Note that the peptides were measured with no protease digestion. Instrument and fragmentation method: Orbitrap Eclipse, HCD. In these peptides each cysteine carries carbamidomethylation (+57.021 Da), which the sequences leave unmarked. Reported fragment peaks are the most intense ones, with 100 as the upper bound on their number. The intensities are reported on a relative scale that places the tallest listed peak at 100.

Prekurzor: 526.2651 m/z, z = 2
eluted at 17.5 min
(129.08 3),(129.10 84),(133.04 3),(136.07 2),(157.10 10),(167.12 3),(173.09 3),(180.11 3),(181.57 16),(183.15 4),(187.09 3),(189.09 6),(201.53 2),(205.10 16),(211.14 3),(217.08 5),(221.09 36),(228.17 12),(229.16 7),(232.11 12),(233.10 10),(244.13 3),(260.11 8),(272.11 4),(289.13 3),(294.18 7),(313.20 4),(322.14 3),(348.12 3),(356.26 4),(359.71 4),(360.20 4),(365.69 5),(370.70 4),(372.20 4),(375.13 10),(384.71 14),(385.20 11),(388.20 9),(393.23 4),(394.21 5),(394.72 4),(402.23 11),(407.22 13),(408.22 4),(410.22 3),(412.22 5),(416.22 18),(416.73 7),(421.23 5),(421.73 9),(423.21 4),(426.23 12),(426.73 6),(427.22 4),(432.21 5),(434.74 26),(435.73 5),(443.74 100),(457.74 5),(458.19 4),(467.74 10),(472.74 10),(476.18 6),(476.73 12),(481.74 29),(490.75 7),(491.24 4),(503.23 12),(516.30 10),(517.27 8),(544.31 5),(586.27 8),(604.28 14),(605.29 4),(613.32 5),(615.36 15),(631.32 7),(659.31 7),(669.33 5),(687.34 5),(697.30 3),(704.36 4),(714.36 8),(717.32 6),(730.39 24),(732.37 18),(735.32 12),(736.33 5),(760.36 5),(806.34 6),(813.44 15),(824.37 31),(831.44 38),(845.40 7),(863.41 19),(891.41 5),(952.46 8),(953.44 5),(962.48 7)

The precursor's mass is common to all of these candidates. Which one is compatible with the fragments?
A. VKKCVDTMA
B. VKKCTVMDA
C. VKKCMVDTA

Option A: VKKCVDTMA. Matched ions (b and y): 15 for A, 8 for B and 8 for C.

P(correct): 0.99
Fragment matches:
133.04: immonium C(cam)
211.14: b2-NH3+
221.09: y2+
228.17: b2+
322.14: y3+
356.26: b3+
365.69: b6++
375.13: internal CVD
388.20: internal KCV
407.22: b7-H2O++
416.22: b7++
472.74: b8-H2O++
476.18: internal CVDT
476.73: y8++
481.74: b8++
516.30: b4+
517.27: parent-H2O++
615.36: b5+
730.39: b6+
813.44: b7-H2O+
824.37: y7+
831.44: b7+
952.46: y8+
962.48: b8+